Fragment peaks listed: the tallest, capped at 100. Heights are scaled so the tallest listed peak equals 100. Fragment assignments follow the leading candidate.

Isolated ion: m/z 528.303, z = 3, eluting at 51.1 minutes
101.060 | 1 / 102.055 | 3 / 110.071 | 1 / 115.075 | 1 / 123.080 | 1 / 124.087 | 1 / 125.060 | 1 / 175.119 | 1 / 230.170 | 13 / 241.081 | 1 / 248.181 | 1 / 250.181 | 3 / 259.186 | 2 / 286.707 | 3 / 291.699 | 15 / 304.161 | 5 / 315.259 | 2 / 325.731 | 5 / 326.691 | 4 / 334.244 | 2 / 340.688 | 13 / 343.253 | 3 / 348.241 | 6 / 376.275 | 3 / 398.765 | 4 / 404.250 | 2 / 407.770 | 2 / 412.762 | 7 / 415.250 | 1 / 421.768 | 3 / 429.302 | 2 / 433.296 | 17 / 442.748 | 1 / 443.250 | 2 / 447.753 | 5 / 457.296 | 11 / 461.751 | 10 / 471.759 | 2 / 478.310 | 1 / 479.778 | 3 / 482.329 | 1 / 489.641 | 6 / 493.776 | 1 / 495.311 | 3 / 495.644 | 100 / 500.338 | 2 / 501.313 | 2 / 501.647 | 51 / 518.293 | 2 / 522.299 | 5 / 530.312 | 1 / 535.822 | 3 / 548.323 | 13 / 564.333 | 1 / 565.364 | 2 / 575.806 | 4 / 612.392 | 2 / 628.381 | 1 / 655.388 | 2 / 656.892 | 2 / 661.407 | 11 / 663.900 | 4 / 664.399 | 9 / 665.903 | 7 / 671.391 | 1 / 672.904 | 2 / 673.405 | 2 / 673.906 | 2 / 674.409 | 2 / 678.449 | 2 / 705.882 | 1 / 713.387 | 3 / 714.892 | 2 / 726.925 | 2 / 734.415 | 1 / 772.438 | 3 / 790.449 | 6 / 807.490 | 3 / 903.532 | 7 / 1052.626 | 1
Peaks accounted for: y1 = 376.275 | y2 = 433.296 | y3 = 548.323 | y4 = 661.407 | y5 = 790.449 | y6 = 903.532 | b1 = 343.253 | b2^2+ = 250.181 | b3^2+ = 340.688 | b5^2+ = 461.751 | b6^2+ = 518.293 | b7^2+ = 575.806 | y3-H2O = 530.312 | y5-H2O = 772.438 | b2-NH3 = 482.329 | b3-H3PO4^2+ = 291.699 | b4-H3PO4^2+ = 348.241 | b5-H3PO4^2+ = 412.762 | b7-H3PO4 = 1052.626 | a1 = 315.259 | parent-H3PO4^3+ = 495.644 | parent-H2O^3+ = 522.299 | Imm-E = 102.055 | tag ion = 230.170
Peptide call: (tmt)-IRT(ph)IELDGK(tmt) (0.99)
Calculated mass: 1581.8897 Da
Share of listed intensity explained: 57%
Order not fixed by the main ion series: none

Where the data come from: The sample derives from Mus musculus. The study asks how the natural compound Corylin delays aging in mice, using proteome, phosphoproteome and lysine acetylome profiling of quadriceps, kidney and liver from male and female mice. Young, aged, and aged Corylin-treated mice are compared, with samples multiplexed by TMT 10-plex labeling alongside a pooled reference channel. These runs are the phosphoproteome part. Sample conditions: strain: C57BL/6J; material: quadriceps muscle; extract: TiO2 phosphopeptide enrichment (acetyl-lysine flow-through); sex: female; mixed groups: young, aged, aged + Corylin, pooled reference. Proteins were subjected to digestion with trypsin. Instrument for these spectra: Orbitrap Fusion Lumos.